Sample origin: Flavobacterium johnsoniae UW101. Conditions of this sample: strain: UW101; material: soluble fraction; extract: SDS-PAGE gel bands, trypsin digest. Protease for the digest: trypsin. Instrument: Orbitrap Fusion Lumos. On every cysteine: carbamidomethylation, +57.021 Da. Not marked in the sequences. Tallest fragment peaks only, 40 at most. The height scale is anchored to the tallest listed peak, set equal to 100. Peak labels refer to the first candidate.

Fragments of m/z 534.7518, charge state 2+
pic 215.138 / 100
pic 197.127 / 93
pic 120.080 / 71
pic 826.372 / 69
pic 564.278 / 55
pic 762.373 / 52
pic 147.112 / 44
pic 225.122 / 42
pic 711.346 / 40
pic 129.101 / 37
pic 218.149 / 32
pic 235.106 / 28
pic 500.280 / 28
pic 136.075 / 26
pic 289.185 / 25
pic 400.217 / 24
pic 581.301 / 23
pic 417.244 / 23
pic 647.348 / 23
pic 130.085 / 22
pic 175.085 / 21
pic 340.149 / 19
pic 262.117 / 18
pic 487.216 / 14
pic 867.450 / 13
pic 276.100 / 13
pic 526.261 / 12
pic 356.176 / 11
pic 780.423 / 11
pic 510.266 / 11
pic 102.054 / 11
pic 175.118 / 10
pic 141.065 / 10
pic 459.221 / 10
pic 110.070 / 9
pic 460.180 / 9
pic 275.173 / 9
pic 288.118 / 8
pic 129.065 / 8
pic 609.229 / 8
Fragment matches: {"y1": 147.112, "y2": 218.149, "y3": 289.185, "y4": 417.244, "y5": 564.278, "y6": 711.346, "y6^2+": 356.176, "y7": 826.372, "y1-H2O": 129.101, "y1-NH3": 130.085, "y4-NH3": 400.217, "y5-CH4SO": 500.280, "y6-CH4SO": 647.348, "y7-CH4SO": 762.373, "b2-H2O": 225.122, "b3-H2O": 340.149, "b4-H2O": 487.216, "a1": 102.054, "a2": 215.138, "M[+15.9949]Q internal": 276.100, "immonium F": 120.080}
Best match: ELDFM[+15.9949]QAAK (confidence 0.99)
PTMs: oxidation on M5 | Explained intensity: 69% | Bond coverage: 7 of 8 | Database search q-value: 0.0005 | From protein: UvrABC system protein B (uvrB, A5FHX1) | Observed mass: 1067.489 Da